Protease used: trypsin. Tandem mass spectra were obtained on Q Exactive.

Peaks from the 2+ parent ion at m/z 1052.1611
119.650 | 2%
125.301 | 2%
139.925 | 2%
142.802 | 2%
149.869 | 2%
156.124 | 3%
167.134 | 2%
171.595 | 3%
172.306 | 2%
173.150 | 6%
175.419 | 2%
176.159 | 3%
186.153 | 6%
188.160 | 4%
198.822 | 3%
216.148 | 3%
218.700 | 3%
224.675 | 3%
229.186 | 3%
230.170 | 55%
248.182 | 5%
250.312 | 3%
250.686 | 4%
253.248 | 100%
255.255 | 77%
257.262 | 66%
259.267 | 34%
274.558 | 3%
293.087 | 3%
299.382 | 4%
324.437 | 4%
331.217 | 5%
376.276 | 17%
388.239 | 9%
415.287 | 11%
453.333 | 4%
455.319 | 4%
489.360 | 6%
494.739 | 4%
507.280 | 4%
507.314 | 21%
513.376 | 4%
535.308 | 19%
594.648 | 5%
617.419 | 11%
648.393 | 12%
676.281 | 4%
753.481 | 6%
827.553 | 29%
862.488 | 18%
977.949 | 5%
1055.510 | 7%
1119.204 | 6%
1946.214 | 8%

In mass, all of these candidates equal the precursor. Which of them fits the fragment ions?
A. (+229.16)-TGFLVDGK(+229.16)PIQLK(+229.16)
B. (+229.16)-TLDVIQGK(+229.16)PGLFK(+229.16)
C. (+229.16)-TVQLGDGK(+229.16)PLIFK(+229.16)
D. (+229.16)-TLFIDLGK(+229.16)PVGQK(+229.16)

Best fit: A

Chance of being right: 0.99
Fragment assignments:
376.276 y1
489.360 y2
617.419 y3
827.553 y5
331.217 b1
388.239 b2
535.308 b3
648.393 b4
862.488 b6
507.314 a3
230.170 cleaved tag